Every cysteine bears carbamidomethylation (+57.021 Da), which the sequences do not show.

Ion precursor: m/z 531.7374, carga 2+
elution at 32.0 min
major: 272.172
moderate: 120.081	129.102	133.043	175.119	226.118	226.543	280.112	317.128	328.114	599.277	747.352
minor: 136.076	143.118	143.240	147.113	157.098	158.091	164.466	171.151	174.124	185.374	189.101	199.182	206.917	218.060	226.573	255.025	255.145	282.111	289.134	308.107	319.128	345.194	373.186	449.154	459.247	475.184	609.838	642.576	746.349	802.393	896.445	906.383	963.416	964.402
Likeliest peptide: VGCFPDDPR
Assignment confidence: near certain, 99%
PTMs: only the fixed ones; Formula: C45H67N13O15S; Monoisotopic mass: 1061.4600 Da; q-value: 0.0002; Observed mass: 1061.460 Da; Order not shown by the fragments: V1-G2, P5-D7
Peaks accounted for: 175.119: y1; 272.172: y2; 599.277: y5; 746.349: y6; 906.383: y7; 157.098: b2; 317.128: b3; 158.091: y1-NH3; 255.145: y2-NH3; 129.102: a2; 289.134: a3; 218.060: internal GC; 280.112: internal CF-CO; 308.107: internal CF; 328.114: internal PDD; 475.184: internal FPDD; 120.081: immonium F; 133.043: immonium C(cam)

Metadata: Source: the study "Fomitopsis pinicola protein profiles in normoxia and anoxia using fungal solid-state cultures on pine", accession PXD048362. In terms of species, the sample is from Fomitopsis pinicola. Digest: trypsin. Acquired on Orbitrap Exploris 480.